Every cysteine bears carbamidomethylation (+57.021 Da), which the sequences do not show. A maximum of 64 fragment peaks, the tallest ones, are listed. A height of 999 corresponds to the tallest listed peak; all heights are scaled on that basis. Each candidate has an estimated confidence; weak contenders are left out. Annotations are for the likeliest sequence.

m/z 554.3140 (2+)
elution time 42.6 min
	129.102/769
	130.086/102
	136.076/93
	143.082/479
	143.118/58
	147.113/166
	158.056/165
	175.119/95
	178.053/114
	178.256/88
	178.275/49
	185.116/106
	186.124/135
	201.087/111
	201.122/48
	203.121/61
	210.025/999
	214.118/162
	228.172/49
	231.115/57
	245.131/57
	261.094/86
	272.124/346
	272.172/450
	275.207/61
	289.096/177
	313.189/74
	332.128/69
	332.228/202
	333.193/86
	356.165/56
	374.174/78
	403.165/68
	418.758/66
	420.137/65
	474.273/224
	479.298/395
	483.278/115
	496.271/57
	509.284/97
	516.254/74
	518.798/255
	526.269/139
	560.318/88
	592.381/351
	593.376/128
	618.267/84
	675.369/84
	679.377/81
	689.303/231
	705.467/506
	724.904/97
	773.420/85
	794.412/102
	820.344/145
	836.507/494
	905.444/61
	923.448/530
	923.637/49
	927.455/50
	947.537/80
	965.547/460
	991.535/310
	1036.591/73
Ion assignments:
y1-H2O: 129.102
y6: 705.467
y7: 836.507
b2: 143.082
y8: 965.547
y4: 479.298
y5: 592.381
b3: 272.124
y9^2+: 518.798
y8-H2O^2+: 474.273
y3: 332.228
y1: 147.113
int. GK: 186.124
y8^2+: 483.278
int. AE: 201.087
y1-NH3: 130.086
int. FGK: 333.193
y8-H2O: 947.537
int. EML: 374.174
b5: 516.254
y9: 1036.591
int. AEM: 332.128
b4: 403.165
y7^2+: 418.758
y2: 275.207
int. ML: 245.131
int. EML-H2O: 356.165
Suggested sequence: AAEMLLFGKK, probability 0.99
PTMs: none
Formula: C51H86N12O13S
Calculated monoisotopic mass: 1106.6158 Da
Mass error: -2.1 ppm
Bond coverage: 9 of 9
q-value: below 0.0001
Measured neutral mass: 1106.613 Da

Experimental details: Material from Mus musculus was analysed. Proteins were proteolysed with trypsin. Fragment spectra were generated by HCD and measured on Orbitrap Fusion Lumos.